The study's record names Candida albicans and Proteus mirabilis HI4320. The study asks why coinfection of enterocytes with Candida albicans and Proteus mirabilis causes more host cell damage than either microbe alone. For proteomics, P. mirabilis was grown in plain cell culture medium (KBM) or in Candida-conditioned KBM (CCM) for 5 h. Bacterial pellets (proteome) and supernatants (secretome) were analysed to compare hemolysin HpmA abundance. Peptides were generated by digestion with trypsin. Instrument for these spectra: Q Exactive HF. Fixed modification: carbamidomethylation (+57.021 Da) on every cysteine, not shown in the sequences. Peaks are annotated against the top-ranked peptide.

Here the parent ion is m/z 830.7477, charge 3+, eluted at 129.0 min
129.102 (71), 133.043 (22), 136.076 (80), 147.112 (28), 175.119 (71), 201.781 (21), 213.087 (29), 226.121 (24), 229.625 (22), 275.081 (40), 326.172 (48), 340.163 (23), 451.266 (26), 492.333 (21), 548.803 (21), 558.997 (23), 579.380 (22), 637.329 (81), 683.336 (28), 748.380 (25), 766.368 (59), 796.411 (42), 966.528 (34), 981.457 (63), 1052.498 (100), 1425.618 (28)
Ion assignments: 175.12 (y1), 451.27 (y3), 637.33 (y5), 766.37 (y6), 981.46 (y8), 1052.50 (y9), 1425.62 (y13), 683.34 (b6), 796.41 (b7), 966.53 (b9), 340.16 (b3-H2O), 213.09 (int PD), 275.08 (int GGC), 326.17 (int PDI), 133.04 (immonium C(cam)), 136.08 (immonium Y)
Best match: DNKPDIIIGVGGCVASQEGEYIR
Certainty: 90%
Modified residues: only the fixed ones; Monoisotopic mass: 2489.2220 Da; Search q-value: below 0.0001; Measured neutral mass: 2489.221 Da; Residues the ladder does not order: D1-I6, I8-G9, G11-V14, S16-Q17, G19-E20, Y21-I22